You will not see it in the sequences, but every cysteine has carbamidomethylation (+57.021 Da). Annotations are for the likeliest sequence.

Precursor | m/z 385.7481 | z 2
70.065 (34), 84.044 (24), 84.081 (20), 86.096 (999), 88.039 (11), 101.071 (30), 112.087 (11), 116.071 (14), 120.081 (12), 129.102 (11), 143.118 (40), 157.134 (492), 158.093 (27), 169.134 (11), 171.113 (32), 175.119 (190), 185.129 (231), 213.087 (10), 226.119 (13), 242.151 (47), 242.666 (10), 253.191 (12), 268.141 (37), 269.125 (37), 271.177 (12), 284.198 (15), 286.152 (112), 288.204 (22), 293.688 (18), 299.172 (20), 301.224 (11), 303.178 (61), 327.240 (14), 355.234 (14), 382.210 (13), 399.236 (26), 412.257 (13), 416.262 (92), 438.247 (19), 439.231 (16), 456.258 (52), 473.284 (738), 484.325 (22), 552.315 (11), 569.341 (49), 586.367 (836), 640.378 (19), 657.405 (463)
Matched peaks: y1 (175.119), y2 (303.178), y3 (416.262), y4 (473.284), y5 (586.367), y5^2 (293.688), y6 (657.405), b2 (185.129), b4 (355.234), y1-NH3 (158.093), y2-NH3 (286.152), y3-NH3 (399.236), y4-NH3 (456.258), y5-NH3 (569.341), y6-NH3 (640.378), a2 (157.134), a4 (327.240), internal-LG-CO (143.118), internal-LG (171.113), internal-LQ (242.151), internal-LGL (284.198), internal-GLQ (299.172), internal-LGLQ (412.257), imm Q-NH3 (84.044), imm L/I (86.096), imm Q (101.071), imm R-NH3 (112.087)
What it could be: {"LALGLQR": "99%"}
Calculated mass: 769.4810 Da
Mass error: +0.8 ppm
Cleavages seen: 6 of 6
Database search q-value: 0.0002
Neutral mass: 769.482 Da
Order not fixed by the main ion series: none

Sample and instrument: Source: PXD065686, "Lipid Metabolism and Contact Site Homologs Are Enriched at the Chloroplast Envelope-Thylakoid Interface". The sample was prepared from Lathyrus oleraceus. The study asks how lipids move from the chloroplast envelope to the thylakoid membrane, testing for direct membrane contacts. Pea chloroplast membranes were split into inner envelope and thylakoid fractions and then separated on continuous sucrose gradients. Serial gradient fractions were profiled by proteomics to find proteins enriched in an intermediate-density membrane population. Experimental condition: material: chloroplast membrane fraction; extract: sucrose gradient membrane fraction, in-gel tryptic digest. The proteins were cleaved with trypsin. The measurements were made on Orbitrap Eclipse.